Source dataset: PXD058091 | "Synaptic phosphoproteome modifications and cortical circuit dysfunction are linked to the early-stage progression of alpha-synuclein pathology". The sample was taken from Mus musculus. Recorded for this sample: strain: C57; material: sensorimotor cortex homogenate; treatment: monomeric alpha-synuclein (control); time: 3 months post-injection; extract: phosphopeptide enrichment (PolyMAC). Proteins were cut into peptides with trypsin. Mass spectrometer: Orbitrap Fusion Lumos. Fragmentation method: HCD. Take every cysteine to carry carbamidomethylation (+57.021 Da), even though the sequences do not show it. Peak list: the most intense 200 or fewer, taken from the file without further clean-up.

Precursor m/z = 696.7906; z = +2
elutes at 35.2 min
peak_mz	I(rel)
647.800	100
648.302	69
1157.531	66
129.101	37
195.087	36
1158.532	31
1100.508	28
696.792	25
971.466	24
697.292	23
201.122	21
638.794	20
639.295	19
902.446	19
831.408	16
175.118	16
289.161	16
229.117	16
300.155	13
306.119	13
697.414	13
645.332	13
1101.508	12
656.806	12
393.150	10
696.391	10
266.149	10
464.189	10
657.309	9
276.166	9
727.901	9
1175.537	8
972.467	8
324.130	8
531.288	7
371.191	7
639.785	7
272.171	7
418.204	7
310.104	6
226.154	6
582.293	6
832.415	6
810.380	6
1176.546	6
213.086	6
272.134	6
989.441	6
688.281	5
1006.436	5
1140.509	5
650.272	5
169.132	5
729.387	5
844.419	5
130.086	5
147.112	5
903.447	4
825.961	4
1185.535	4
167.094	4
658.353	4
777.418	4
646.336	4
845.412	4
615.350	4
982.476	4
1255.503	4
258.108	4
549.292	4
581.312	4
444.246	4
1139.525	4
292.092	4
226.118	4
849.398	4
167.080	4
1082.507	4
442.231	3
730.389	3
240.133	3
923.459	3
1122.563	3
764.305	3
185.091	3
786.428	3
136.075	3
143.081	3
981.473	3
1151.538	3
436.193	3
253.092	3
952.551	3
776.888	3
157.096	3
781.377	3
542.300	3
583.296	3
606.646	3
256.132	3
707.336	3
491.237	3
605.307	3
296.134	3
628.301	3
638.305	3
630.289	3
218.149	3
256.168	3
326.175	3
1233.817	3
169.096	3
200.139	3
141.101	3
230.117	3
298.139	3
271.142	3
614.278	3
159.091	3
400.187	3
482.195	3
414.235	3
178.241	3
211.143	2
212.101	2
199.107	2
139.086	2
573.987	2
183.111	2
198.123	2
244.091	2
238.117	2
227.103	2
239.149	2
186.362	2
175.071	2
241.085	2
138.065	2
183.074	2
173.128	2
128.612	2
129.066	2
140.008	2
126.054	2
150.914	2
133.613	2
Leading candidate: HGES[+79.9663]AWNLENR
Chance of being right: 99%
Next best: none
Share of listed intensity explained: 49% | Backbone bonds with an ion: 10 of 10 | From protein: Phosphoglycerate mutase 1 (Pgam1, Q9DBJ1) | Residues: 11-21 | Taxon: Mus musculus | Order taken from the database: none
Fragment matches: immonium W at 159.091, a2 at 167.094, y1 at 175.118, b2 at 195.087, internal EN at 244.091, y2-17 at 272.134, y2 at 289.161, a3 at 296.134, b3-18 at 306.119, b3 at 324.130, b4-98 at 393.150, y3 at 418.204, b5-98 at 464.189, y4 at 531.288, y5-17 at 628.301, y5 at 645.332, y5 13C at 646.336, p-98^2+ at 647.800, p-98^2+ 13C at 648.302, b6-98 at 650.272, b7-98 at 764.305, y6 at 831.408, y6 13C at 832.415, y7 at 902.446, y7 13C at 903.447, y8-98 at 971.466, y8-98 13C at 972.467, b9-98 at 1006.436, y9-98 at 1100.508, y9-98 13C at 1101.508, y10-98 at 1157.531, y10-98 13C at 1158.532, y10 at 1255.503